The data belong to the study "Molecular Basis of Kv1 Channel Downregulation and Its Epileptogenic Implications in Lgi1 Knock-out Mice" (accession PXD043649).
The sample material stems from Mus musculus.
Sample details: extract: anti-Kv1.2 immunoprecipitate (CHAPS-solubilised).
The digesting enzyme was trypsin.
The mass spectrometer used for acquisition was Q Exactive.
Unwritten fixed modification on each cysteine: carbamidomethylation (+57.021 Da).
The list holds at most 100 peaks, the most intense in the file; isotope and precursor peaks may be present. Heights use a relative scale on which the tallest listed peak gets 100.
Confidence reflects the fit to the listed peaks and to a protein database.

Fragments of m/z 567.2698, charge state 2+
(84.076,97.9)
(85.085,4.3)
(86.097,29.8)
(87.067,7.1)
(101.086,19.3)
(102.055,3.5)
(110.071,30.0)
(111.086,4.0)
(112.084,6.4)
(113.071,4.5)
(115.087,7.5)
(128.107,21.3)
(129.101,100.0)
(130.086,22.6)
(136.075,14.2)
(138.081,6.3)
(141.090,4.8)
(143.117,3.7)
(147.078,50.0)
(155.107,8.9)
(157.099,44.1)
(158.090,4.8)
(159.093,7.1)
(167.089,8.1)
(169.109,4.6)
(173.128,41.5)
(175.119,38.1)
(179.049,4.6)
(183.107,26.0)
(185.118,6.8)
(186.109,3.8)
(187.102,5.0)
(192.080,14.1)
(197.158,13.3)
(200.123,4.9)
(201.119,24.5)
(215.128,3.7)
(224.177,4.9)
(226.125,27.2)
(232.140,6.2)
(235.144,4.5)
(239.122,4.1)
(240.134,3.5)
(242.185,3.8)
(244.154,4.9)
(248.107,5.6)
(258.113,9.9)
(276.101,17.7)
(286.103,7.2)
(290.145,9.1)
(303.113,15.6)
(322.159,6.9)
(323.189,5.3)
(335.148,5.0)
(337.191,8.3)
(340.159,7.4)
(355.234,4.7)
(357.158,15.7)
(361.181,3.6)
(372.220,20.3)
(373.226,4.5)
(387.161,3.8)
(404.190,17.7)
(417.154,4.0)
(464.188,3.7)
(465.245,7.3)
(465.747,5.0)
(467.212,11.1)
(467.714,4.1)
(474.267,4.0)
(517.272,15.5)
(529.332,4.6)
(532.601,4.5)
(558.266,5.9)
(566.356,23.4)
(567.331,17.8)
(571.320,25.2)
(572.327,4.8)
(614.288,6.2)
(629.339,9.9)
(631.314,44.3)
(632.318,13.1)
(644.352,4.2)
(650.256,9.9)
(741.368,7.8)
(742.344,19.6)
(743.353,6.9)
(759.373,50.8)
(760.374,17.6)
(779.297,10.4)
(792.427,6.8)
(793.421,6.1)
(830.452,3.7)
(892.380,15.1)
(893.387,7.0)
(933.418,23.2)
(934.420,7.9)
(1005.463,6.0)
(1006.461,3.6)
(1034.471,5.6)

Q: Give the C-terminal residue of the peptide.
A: R = arginine.

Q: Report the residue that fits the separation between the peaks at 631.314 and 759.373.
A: They sit 128.059 apart, and that matches glutamine (Q) (residue mass 128.059).

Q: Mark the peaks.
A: 129.101 is a(1); 759.373 is y(6); 631.314 is y(5); 157.099 is b(1); 175.119 is y(1); 86.097 is imm L/I; 742.344 is y(6)-NH3; 404.190 is y(3); 760.374 is y(6) iso1; 357.158 is b(3)-H2O; 517.272 is y(4); 632.318 is y(5) iso1; 290.145 is y(2); 741.368 is y(6)-H2O; 743.353 is y(6)-NH3 iso1; 614.288 is y(5)-NH3; 558.266 is prec-H2O++; 158.090 is y(1)-NH3; 387.161 is y(3)-NH3

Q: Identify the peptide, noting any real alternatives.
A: [Carbamyl]-LAM[Oxidation]QNLNDR [90%]

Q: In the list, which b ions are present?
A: b1.